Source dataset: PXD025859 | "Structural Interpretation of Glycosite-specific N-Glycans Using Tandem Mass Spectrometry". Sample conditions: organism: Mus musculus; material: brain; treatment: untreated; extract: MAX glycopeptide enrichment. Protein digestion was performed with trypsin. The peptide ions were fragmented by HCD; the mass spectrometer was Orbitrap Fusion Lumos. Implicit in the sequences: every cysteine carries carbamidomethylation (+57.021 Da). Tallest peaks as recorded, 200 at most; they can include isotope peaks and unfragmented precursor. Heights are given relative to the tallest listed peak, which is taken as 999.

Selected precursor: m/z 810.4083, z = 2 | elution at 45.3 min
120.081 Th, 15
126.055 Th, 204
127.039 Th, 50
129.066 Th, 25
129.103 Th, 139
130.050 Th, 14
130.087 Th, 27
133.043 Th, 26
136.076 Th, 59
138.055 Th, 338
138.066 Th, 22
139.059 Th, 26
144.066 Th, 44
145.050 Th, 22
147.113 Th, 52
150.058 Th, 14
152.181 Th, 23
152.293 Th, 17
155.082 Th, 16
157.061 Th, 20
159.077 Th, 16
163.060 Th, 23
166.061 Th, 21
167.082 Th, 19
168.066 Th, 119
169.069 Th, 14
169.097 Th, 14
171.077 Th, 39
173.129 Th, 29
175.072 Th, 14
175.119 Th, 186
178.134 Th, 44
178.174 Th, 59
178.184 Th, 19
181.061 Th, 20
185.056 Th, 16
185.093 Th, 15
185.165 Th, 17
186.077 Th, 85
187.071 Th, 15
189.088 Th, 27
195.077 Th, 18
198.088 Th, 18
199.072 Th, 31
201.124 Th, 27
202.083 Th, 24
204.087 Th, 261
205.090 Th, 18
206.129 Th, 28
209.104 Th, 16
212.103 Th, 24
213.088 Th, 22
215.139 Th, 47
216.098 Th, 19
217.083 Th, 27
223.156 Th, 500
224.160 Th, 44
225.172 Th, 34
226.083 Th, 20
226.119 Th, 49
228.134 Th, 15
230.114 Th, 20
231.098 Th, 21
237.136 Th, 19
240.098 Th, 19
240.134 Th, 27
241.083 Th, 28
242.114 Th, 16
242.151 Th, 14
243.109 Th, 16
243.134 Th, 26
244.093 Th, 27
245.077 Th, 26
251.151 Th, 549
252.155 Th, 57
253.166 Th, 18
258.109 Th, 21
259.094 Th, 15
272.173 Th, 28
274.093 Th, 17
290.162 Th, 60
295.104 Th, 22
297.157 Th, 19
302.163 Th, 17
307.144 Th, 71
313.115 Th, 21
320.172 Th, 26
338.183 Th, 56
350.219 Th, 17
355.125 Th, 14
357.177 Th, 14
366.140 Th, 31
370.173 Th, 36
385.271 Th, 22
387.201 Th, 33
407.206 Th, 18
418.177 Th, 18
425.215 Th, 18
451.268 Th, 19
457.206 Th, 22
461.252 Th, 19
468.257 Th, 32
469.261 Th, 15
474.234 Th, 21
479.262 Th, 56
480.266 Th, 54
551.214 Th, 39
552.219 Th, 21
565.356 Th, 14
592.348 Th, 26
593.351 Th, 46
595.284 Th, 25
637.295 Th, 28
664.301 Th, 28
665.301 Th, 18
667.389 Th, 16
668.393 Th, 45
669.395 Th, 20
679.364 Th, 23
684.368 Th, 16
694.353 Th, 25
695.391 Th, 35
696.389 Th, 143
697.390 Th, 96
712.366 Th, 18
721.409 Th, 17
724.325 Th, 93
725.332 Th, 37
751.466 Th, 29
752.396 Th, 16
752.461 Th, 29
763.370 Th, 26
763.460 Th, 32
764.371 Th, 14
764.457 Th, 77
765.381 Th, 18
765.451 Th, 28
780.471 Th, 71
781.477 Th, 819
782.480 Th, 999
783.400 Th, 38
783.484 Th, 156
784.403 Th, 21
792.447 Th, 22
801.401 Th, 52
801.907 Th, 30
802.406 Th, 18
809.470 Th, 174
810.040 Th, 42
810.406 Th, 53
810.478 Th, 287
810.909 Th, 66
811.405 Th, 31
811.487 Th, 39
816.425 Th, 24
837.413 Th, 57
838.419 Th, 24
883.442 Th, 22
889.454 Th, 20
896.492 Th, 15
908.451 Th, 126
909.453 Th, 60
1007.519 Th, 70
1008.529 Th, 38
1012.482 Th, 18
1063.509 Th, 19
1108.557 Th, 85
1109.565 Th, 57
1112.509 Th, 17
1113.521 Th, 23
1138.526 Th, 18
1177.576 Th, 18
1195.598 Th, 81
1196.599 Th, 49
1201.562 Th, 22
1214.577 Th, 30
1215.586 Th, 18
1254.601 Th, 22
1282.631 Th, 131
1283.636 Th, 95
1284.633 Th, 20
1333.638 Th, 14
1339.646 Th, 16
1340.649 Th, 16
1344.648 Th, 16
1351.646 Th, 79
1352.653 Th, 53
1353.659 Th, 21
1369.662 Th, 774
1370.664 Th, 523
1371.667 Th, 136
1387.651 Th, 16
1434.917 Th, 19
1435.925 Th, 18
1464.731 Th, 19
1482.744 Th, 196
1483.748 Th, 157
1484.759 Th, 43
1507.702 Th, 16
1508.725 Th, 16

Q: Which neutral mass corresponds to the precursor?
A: 1618.802 Da, from (m/z − 1.00728) × 2.

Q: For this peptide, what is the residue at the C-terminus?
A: Arginine (R).

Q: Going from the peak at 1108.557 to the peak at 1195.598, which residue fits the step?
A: The peaks are 87.041 apart, matching serine (S) with residue mass 87.032.

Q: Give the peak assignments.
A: 175.12: y1 +R | 387.20: y3 +PD | 474.23: y4 +S | 637.30: y5 +Y | 724.33: y6 +S | 837.41: y7 +I | 908.45: y8 +A | 1007.52: y9 +V | 1108.56: y10 +T | 1195.60: y11 +S | 1282.63: y12 +S | 1369.66: y13 +S | 1482.74: y14 +L | 251.15: b2 +HL | 338.18: b3 +S | 425.22: b4 +S | 712.37: b7 +STV | 783.40: b8 +A | 896.49: b9 +I | 370.17: y3-NH3 | 457.21: y4-NH3 | 1351.65: y13-H2O | 1464.73: y14-H2O | 320.17: b3-H2O | 407.21: b4-H2O | 595.28: b6-H2O | 694.35: b7-H2O | 223.16: a2 | 684.37: a7 | 801.40: prec-H2O²⁺ | 810.41: prec²⁺ | 136.08: imm(Y) | 224.16: a2 isotope | 252.16: b2 isotope | 725.33: y6 isotope | 784.40: b8 isotope | 801.91: prec-H2O²⁺ isotope | 802.41: prec-H2O²⁺ 2nd isotope | 810.91: prec²⁺ isotope | 811.41: prec²⁺ 2nd isotope | 838.42: y7 isotope | 909.45: y8 isotope | 1008.53: y9 isotope | 1109.57: y10 isotope | 1196.60: y11 isotope | 1283.64: y12 isotope | 1284.63: y12 2nd isotope | 1352.65: y13-H2O isotope | 1353.66: y13-H2O 2nd isotope | 1370.66: y13 isotope | 1371.67: y13 2nd isotope | 1483.75: y14 isotope | 1484.76: y14 2nd isotope

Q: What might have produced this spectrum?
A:
1. HLSSSTVAISYSPDR 99%